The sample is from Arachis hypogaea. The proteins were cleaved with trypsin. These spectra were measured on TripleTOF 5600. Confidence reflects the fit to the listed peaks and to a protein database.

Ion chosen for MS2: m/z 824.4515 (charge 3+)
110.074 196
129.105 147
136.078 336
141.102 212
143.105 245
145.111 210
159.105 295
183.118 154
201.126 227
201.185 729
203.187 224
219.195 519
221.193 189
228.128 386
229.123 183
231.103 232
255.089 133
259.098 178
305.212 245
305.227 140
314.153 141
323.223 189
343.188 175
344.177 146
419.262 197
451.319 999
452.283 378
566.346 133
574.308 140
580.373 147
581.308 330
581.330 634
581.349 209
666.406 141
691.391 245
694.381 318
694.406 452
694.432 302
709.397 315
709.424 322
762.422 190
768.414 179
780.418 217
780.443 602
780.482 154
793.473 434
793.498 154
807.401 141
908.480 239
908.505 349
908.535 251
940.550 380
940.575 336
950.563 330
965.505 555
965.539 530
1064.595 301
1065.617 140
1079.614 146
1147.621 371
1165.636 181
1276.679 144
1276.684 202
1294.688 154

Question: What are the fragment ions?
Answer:
whole tag	305.212
y1	451.319
b1	452.283
b2	581.330
a3	666.406
y3-H2O	691.391
b3	694.406
y3	709.397
y4-H2O	762.422
y4	780.443
b4	793.473
y6	950.563
b8-NH3	1147.621
b9-NH3	1276.679

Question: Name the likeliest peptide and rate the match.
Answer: (itraq8)-FEIVNGVTEVEGIAEEK(itraq8) - 99%

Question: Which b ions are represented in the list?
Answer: b1, b2, b3 and b4.

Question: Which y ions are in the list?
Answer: y1, y3, y4 and y6.

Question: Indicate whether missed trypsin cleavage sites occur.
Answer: Zero missed sites.